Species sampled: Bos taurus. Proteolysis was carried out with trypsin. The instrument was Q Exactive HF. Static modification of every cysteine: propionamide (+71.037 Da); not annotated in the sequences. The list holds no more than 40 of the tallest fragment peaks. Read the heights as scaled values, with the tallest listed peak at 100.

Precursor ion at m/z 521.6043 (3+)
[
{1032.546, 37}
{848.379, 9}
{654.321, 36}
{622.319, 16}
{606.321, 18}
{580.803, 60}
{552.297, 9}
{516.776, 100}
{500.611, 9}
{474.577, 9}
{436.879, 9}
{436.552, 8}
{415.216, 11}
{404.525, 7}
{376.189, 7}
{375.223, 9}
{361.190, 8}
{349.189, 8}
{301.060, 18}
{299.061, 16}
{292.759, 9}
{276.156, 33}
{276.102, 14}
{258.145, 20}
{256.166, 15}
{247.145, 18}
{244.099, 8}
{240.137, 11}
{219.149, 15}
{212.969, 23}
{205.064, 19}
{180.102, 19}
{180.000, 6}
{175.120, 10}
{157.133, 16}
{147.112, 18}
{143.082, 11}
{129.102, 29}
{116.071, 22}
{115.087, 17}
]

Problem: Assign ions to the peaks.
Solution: y1 = 175.120; y3 = 349.189; y6 = 606.321; y11 = 1032.546; y11(2+) = 516.776; y12(2+) = 552.297; y13(2+) = 580.803; y14(2+) = 654.321; y14(3+) = 436.552; b2 = 143.082; b3 = 256.166; a2 = 115.087; internal-M(ox)G = 205.064; internal-GTV-H2O = 240.137; internal-GTV = 258.145; internal-M(ox)GA = 276.102

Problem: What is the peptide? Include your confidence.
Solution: AAIM(ox)GAPGSGKGTVSSR
Chance of being right: 99%